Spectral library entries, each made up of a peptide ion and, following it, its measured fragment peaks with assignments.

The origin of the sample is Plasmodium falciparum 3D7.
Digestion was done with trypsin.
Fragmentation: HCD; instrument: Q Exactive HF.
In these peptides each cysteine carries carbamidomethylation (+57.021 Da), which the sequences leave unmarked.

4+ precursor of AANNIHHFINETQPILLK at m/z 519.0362
143.081   8 [b2]
147.076   6
147.113   33 [y1]
159.091   14
167.055   29
169.097   8
169.133   5
175.119   22
183.149   35
185.165   14
199.181   12
200.139   13
201.123   10
211.144   39
215.138   6
220.513   14
220.540   32
226.082   7
229.093   9
239.094   7
244.093   7
245.128   10
256.093   16
260.196   23 [y2]
265.994   6
267.991   10
274.017   7
275.126   5
278.152   5
292.212   7 [y5^2]
294.181   6
299.061   100
308.004   12
310.001   16
324.229   31 [internal PIL]
344.977   24
359.027   12
373.279   14 [y3]
374.171   15
415.037   12
437.312   6 [internal PILL]
439.224   17
451.262   6
453.222   7 [b8^2]
458.997   9
486.363   6 [y4]
495.764   8
501.250   7 [b9-NH3^2]
531.260   7
566.292   10
566.784   11 [b10^2]
583.417   28 [y5]
621.312   8 [b6]
631.312   11 [b11^2]
648.305   14
651.316   28
665.354   11
694.448   5 [y6-NH3]
705.337   6
758.366   12 [b7]
764.388   6
811.376   9
825.398   25
905.435   12 [b8]
Chance of being right: 99%

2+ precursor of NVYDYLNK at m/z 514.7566
72.081   66 [immonium V]
74.061   9
84.045   15
84.081   33 [immonium K-NH3]
86.097   100 [immonium L/I]
87.056   10 [a1]
88.040   14 [immonium D]
101.072   6
102.055   9
110.072   14
112.087   8
115.087   5
116.071   4
120.081   35
127.087   10
129.102   37 [y1-H2O]
130.087   14 [y1-NH3]
136.076   55 [immonium Y]
141.102   25
143.118   7
147.113   17 [y1]
156.077   5
157.097   6
158.092   17
169.097   22
171.113   5
173.129   7
175.119   41
183.113   8
185.092   8
185.165   4
186.124   49 [a2]
187.144   5
199.181   5
200.139   7
201.124   6
213.124   4
214.119   6 [b2]
215.139   4
217.134   4
226.119   6
228.134   6
229.155   5
241.118   13
244.129   5 [y2-NH3]
246.127   5
249.160   5
251.103   5
255.145   5
257.161   6
261.155   14 [y2]
267.114   4
279.098   15
295.165   5
302.583   4
312.192   7
374.241   5 [y3]
441.269   16
442.160   7 [internal YDY]
472.282   5
497.275   5
537.303   4 [y4]
658.386   5
784.485   4
Chance of being right: 99%